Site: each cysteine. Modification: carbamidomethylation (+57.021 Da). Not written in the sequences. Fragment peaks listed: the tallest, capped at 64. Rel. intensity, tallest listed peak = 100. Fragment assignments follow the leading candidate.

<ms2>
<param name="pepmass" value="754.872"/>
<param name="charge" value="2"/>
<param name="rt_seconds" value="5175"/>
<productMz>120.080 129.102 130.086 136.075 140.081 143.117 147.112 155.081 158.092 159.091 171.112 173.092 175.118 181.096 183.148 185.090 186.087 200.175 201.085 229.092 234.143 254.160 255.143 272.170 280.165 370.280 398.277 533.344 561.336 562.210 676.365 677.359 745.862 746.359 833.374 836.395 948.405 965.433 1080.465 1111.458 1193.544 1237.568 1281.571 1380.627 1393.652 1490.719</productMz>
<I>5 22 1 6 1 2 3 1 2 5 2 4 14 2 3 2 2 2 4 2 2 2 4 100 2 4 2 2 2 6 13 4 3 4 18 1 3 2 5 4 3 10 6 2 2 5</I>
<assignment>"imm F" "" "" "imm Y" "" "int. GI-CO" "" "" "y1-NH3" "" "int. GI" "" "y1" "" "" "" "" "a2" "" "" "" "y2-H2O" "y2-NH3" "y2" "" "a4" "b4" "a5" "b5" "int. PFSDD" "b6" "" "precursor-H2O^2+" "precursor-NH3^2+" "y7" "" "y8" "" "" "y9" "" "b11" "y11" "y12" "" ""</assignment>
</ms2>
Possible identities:
1. KVGIYDPFSDDPR | 0.99
PTMs: none; Elemental formula: C68H101N17O22; Calculated mass: 1507.7307 Da; Share of listed intensity explained: 73%; Backbone bonds with an ion: 7 of 12; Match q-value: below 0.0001; Order not fixed by the main ion series: G3-I4, P7-D11

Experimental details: Sample: Mytilus edulis. Digestive gland mitochondria; Pro-Q Diamond phosphoprotein enrichment; short SDS-PAGE, in-gel reduction, alkylation, trypsin digestion, StageTip cleanup; nano-LC reversed phase ESI-MS/MS on Q Exactive Plus, label-free. Conditions of this sample: material: digestive gland mitochondria; extract: phosphoprotein enrichment; treatment: normoxic control. Protein digestion was performed with trypsin.